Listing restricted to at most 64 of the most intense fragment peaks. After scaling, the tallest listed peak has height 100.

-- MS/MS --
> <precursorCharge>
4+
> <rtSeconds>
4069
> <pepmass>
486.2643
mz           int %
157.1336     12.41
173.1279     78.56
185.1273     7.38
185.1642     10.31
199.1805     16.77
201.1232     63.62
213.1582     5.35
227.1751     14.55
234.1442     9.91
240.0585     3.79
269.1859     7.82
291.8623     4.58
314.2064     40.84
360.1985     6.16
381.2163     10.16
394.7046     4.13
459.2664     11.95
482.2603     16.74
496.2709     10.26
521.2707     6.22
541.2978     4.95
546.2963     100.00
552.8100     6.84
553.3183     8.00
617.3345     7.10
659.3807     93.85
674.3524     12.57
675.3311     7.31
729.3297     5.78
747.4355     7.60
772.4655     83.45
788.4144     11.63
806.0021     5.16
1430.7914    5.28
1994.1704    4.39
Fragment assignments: y2 (234.1442), y3 (381.2163), y4 (482.2603), b2 (213.1582), b9++ (496.2709), b10++ (552.8100), b11++ (617.3345), b12++ (674.3524), a2 (185.1642)
Plausible peptides:
1) VIDKNGIHNLENITFSK: probable, 90%
Matched intensity: 13%
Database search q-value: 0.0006
Protein: Proteasome subunit beta (Psmb2, G3H9V0)
Observed mass: 1941.028 Da
Order not shown by the fragments: V1-I2, D3-N9, S16-K17

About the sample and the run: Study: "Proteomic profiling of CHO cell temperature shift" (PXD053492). Derived from Cricetulus griseus. Recorded for this sample: strain: CHO-K1 (monoclonal antibody producing); material: cells; medium: SFM-II; treatment: temperature shift to 31 °C. The proteins underwent trypsin digestion. How were the spectra acquired? On Orbitrap Eclipse, using HCD.